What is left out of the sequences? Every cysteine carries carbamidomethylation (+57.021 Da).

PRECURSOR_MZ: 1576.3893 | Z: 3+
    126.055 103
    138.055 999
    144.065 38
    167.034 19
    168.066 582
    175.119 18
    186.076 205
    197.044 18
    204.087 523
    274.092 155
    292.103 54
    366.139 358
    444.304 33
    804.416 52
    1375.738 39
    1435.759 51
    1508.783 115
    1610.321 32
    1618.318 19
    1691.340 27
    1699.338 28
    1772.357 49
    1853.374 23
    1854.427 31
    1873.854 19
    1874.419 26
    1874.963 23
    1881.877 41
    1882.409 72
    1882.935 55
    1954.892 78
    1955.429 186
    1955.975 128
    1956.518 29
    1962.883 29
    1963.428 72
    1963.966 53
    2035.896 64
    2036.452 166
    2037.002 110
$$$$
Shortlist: none found

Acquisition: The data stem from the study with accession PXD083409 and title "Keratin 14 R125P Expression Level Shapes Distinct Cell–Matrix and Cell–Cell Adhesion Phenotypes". Sample species: Homo sapiens. The study asks how the expression level of the dominant keratin 14 R125P mutation, which causes epidermolysis bullosa simplex, reshapes the adhesome and matrisome. Integrin adhesion complexes were isolated from isogenic human keratinocyte lines expressing defined ratios of wild-type and mutant K14 and quantified by label-free spectral-count proteomics. Sample conditions: material: integrin adhesion complexes from keratinocytes; time: 72 h culture; extract: DTBP-crosslinked integrin adhesion complex isolation, in-gel trypsin digestion. Protease: trypsin. Note that the instrument was Q Exactive HF.